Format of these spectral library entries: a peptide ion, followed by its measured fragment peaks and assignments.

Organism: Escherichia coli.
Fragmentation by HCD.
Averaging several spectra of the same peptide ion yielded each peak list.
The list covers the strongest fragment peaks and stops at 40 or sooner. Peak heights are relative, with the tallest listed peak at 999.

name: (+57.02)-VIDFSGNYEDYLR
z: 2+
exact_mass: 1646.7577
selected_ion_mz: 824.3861
m_z: [120.082,129.103,136.077,143.119,147.114,159.093,175.120,197.167,229.120,242.188,270.183,385.211,451.270,858.411,1029.470,1116.507,1117.488,1263.565,1378.600]
RelativeIntensity: [339,999,281,103,81,75,164,72,57,619,94,285,140,49,129,165,79,140,395]
label: ["imm F","a1","imm Y",null,null,null,"y1",null,"int ID","a2","b2","b3","y3","y6","y8","y9",null,"y10","y11"]
Probability correct: 0.99

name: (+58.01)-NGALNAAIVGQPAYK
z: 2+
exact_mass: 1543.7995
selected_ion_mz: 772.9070
m_z: [127.051,129.104,143.083,143.119,171.078,175.120,198.089,202.084,216.100,230.079,255.111,256.204,269.127,283.107,301.117,310.179,384.154,401.290,402.165,414.201,456.177,473.203,478.270,528.245,581.272,599.282,663.351,670.320,743.447,762.422,861.363,871.509,875.506,946.543,972.557,1017.578,1071.622,1131.624,1142.664,1257.685]
RelativeIntensity: [143,114,135,225,196,224,278,126,187,718,164,119,202,192,999,142,124,149,217,159,110,149,951,122,106,398,397,137,141,356,114,109,245,276,589,185,229,236,119,139]
label: [null,"y1-18","int AA",null,null,null,null,"a2",null,"b2",null,null,null,"b3-18","b3","y2",null,null,null,"b4",null,null,"y4","b5","b6-18","b6","y6","b7",null,"y7",null,null,"y8","y9",null,"y10",null,"y11",null,null]
Probability correct: 0.99